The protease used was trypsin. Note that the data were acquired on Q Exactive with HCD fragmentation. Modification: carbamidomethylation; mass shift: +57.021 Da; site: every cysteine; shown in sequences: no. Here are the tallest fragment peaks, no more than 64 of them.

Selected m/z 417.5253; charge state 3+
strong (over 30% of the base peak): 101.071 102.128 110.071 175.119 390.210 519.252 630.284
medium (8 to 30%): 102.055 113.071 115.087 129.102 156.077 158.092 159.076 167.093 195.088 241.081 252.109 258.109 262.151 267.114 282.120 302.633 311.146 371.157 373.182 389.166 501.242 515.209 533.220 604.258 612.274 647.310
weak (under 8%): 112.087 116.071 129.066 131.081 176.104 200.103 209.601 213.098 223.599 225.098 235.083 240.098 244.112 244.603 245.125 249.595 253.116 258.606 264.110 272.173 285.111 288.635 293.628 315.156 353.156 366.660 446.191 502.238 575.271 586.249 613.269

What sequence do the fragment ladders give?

With m/z 417.5253 and charge 3+, the precursor has a neutral mass of 1249.554 Da.

Take water plus a proton (19.018) as the start and read the y series from the C-terminus:
y1 175.119: +156.101 = R
y2 262.151: +87.032 = S
y3 390.210: +128.059 = Q
y4 519.252: +129.042 = E
y5 647.310: +128.058 = Q
What remains between the final y ion and the whole peptide (MH+)? 603.25 = residues left unassigned

Reading from the N-terminal end, the b series starts at a proton (1.007):
b2 252.109: +251.102 = a mass that would fit H + N
b3 389.166: +137.057 = H
b4 446.191: +57.025 = G
b5 533.220: +87.029 = S
b6 604.258: +71.038 = A

Together the steps give {251.102}HGSAQEQSR, with each open stretch written as its mass.

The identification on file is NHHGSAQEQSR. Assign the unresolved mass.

251.102 = NH (calculated 251.102)
The peptide's calculated mass is 1249.555 Da.

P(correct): 0.99
Labelled peaks:
imm(H): 110.071
y4: 519.252
y1: 175.119
y3: 390.210
imm(Q): 101.071
y5-NH3: 630.284
y2: 262.151
b5^2: 267.114
b5-H2O^2: 258.109
b3^2: 195.088
b2: 252.109
internal-SA: 159.076
y5: 647.310
y3-NH3: 373.182
imm(E): 102.055
b3-H2O: 371.157
y4-H2O: 501.242
b5: 533.220
y1-NH3: 158.092
b6: 604.258
b6^2: 302.633
b3: 389.166
internal-HGS: 282.120
b5-H2O: 515.209
b7^2: 366.660
b6-H2O: 586.249
b2-NH3: 235.083
b4^2: 223.599
y2-NH3: 245.125
internal-HGSA: 353.156
b6-H2O^2: 293.628
internal-SA-CO: 131.081
y5-H2O^2: 315.156
internal-HGS-H2O: 264.110
imm(R-NH3): 112.087
internal-AQ: 200.103
b4: 446.191